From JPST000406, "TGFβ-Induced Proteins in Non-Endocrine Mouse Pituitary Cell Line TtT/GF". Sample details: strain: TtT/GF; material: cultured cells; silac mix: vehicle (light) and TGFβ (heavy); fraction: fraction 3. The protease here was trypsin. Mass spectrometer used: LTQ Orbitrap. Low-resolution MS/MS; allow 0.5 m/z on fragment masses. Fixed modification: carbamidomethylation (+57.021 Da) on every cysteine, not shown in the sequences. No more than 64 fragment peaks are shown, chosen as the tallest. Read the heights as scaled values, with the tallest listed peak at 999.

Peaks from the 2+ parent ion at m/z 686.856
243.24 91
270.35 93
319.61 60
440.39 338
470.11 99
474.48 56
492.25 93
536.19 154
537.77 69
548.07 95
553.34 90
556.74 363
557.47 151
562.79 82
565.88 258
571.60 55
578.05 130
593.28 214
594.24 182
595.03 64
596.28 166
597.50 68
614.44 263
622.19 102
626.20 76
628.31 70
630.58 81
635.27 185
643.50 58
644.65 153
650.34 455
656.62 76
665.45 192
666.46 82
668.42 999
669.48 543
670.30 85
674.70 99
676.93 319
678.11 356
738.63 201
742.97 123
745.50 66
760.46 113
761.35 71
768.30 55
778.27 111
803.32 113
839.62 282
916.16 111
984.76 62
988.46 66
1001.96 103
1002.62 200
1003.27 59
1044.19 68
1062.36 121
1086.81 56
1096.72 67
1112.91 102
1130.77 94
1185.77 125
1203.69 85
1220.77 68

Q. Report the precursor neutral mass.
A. From (m/z − 1.00728) × 2 we get 1371.697 Da.

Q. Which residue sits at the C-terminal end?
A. Lysine [K].

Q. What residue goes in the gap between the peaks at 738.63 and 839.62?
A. Here the gap is 100.99, a match for threonine (T) with its residue mass of 101.05.

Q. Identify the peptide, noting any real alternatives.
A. LEQYTNAIEGTK[Label:13C(6)], probability 0.99

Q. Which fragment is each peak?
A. b2+ (243.24) | y4+ (440.39) | y5+ (553.34) | y10++ (565.88) | y11++ (630.58) | b5+ (635.27) | prec-H2O++ (678.11) | y7+ (738.63) | b7-NH3+ (803.32) | y8+ (839.62) | y9-H2O+ (984.76) | y9+ (1002.62) | y10+ (1130.77) | b11-NH3+ (1203.69) | b11+ (1220.77)

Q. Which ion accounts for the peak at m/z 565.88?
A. You are looking at y10++ at m/z 565.88, which corresponds to the last 10 residues (QYTNAIEGTK), charge 2+.

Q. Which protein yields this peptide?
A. Caldesmon 1 (Cald1, E9QA15), residues 654 to 665.

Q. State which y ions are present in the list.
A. y4, y5, y7, y8, y9, y10 and y11.

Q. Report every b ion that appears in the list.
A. b2, b5 and b11.